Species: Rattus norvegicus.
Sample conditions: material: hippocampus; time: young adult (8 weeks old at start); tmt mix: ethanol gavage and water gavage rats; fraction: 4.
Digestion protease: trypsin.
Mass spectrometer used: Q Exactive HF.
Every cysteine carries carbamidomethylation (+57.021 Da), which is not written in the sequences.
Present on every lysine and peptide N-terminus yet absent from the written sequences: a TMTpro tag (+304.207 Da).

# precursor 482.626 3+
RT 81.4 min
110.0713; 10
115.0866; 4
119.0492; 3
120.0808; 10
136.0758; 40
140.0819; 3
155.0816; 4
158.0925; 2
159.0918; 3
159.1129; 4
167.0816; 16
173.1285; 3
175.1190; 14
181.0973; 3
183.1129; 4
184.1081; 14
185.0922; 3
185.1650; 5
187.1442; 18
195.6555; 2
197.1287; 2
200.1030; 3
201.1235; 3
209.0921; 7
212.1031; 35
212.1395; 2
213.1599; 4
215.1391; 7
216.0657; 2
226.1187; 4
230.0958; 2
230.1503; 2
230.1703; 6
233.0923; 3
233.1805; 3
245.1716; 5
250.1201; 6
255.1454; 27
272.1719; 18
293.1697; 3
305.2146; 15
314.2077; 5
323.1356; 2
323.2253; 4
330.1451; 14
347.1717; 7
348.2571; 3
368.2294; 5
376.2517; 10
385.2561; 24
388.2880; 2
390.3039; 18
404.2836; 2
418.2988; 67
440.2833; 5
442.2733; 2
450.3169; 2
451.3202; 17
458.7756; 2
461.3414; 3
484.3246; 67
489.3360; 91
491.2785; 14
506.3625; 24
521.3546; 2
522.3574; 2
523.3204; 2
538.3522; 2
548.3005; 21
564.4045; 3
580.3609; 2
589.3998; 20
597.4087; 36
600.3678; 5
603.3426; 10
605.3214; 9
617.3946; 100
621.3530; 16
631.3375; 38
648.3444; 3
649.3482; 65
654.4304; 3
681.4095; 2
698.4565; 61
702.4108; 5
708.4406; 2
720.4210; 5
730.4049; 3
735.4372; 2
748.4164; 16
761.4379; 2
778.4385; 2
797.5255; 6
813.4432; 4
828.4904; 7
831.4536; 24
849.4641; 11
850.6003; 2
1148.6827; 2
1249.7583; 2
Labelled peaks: 158.09 (y1-NH3), 175.12 (y1), 255.15 (y2-NH3), 272.17 (y2), 305.21 (intact tag), 314.21 (internal VTL), 348.26 (a1), 368.23 (y3-NH3), 376.25 (b1), 385.26 (y3), 484.32 (y4), 491.28 (b2), 548.30 (b3), 597.41 (y5), 621.35 (a4), 631.34 (b4-H2O), 649.35 (b4), 698.46 (y6), 720.42 (a5), 730.40 (b5-H2O), 748.42 (b5), 797.53 (y7), 831.45 (b6-H2O), 849.46 (b6)
Shortlist:
1) ADGTVTLVLPR - very high
Chemical formula: C58[13C]7H113N15[15N]2O19 | Monoisotopic mass: 1444.8574 Da | Matched intensity: 42% | Backbone bonds with an ion: 10 of 10 | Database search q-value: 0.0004 | Source protein: Metallo-beta-lactamase domain-containing protein 1 (Mblac1, Q6AYD1) | Neutral mass: 1444.856 Da | Order not shown by the fragments: none